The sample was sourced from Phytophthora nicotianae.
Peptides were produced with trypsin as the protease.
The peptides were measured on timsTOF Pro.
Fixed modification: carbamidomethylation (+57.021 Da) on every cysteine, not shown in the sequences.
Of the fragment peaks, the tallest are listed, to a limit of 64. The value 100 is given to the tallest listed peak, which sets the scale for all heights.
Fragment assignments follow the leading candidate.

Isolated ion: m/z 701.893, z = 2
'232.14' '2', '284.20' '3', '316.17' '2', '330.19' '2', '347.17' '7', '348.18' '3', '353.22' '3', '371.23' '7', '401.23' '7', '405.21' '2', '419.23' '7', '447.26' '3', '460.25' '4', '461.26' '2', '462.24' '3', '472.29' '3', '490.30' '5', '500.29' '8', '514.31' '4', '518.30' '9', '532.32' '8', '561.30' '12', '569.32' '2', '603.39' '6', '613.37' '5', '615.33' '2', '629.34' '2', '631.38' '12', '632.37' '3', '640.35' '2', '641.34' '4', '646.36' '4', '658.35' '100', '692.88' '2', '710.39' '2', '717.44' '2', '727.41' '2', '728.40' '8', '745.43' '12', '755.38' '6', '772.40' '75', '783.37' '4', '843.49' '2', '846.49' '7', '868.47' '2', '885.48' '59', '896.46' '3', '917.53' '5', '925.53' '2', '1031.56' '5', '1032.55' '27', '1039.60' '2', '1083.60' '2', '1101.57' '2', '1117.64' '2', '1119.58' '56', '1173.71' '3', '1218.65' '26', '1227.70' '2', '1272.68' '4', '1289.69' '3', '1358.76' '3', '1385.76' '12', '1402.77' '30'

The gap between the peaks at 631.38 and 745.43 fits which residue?
A gap of 114.05 fits asparagine (N), residue mass 114.04.

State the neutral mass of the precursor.
In daltons, 1401.771, from (m/z − 1.00728) × 2.

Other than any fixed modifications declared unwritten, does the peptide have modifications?
Yes. On the peptide: deamidation on N11.

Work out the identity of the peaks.
658.35 y(6)+, 772.40 y(7)+, 885.48 y(8)+, 1119.58 y(10)+, 1402.77 precursor+, 1032.55 y(9)+, 1218.65 y(11)+, 745.43 b(7)+, 561.30 y(5)+, 631.38 b(6)+, 518.30 b(5)+, 500.29 b(5)-H2O+, 728.40 b(7)-NH3+, 347.17 y(3)+, 371.23 b(4)+, 603.39 a(6)+, 755.38 y(7)-NH3+, 490.30 a(5)+, 613.37 b(6)-H2O+, 460.25 y(4)+, 1272.68 y(12)-NH3+, 284.20 b(3)+, 1289.69 y(12)+, 447.26 int VSFL, 353.22 b(4)-H2O+, 1039.60 b(10)-NH3+, 1101.57 y(10)-H2O+, 232.14 y(2)+, 727.41 b(7)-H2O+, 925.53 b(9)-H2O+, 640.35 y(6)-H2O+, 717.44 a(7)+, 405.21 int AVSF, 692.88 precursor-H2O++

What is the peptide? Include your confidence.
LAVSFLNPTLN[+0.9840]GR - 0.98

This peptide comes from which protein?
Uncharacterized protein (AM587_10008044, A0A0W8BV22), residues 425 to 437; the same sequence is also encoded elsewhere (other genes: 2).

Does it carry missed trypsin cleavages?
No missed cleavages.